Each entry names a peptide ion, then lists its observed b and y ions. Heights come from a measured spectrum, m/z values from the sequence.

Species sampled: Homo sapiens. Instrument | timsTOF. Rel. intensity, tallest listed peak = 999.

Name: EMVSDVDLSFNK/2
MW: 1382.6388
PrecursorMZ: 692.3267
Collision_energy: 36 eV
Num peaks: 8
408.224 818 y3
495.256 999 y4
608.340 739 y5
723.367 767 y6
822.436 717 y7
937.463 340 y8
1024.495 304 y9
1123.563 500 y10

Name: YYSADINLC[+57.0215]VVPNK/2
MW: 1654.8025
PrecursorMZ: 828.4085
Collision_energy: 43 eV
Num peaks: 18
327.134 462 b2
358.208 822 y3
414.166 401 b3
457.277 809 y4
556.345 612 y5
600.230 632 b5
713.314 482 b6
716.376 911 y6
827.357 374 b7
829.460 999 y7
940.441 415 b8
943.503 652 y8
1056.587 238 y9
1171.614 258 y10
1199.540 401 b10
1242.651 666 y11
1329.683 360 y12
1492.746 285 y13

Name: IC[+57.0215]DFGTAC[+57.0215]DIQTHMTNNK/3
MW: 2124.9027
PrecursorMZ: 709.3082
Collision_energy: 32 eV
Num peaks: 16
274.122 305 b2
375.199 331 y3
389.149 229 b3
476.246 204 y4
543.772 484 y9++
607.287 286 y5
716.819 999 y12++
765.324 420 b7
795.854 312 y14++
845.393 363 y7
869.388 229 y15++
926.901 471 y16++
973.452 312 y8
1006.917 585 y17++
1040.381 235 b9
1086.536 255 y9

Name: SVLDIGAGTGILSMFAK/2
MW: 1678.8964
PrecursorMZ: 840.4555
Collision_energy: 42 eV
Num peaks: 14
187.108 655 b2
415.219 672 b4
528.303 629 b5
583.291 233 y5
585.324 439 b6
656.361 732 b7
696.375 431 y6
713.383 689 b8
866.480 999 y8
967.528 620 y9
1024.550 198 y10
1095.587 388 y11
1152.608 362 y12
1380.719 258 y14

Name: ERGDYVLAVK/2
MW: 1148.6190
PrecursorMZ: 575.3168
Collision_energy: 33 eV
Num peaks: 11
317.218 266 y3
430.302 276 y4
458.199 819 b4
621.263 427 b5
692.434 281 y6
720.331 999 b6
833.415 201 b7
864.483 311 y8
904.452 934 b8
1003.521 512 b9
1020.584 120 y9

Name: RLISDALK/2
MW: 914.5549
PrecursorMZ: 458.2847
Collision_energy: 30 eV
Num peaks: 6
331.234 500 y3
383.277 225 b3
470.309 274 b4
585.336 792 b5
656.373 999 b6
769.457 270 b7

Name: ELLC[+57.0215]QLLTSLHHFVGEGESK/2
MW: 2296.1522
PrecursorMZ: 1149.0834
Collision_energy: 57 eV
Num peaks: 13
420.209 393 y4
516.249 999 b4
549.251 731 y5
606.273 468 y6
644.307 350 b5
705.341 250 y7
757.391 425 b6
852.410 406 y8
870.475 131 b7
971.523 256 b8
989.469 219 y9
1126.528 56 y10
1427.691 662 y13

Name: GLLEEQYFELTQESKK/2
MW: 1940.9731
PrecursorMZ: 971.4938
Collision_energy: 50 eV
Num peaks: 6
542.282 480 b5
720.389 864 y6
833.404 999 b7
962.515 461 y8
1109.584 605 y9
1272.647 279 y10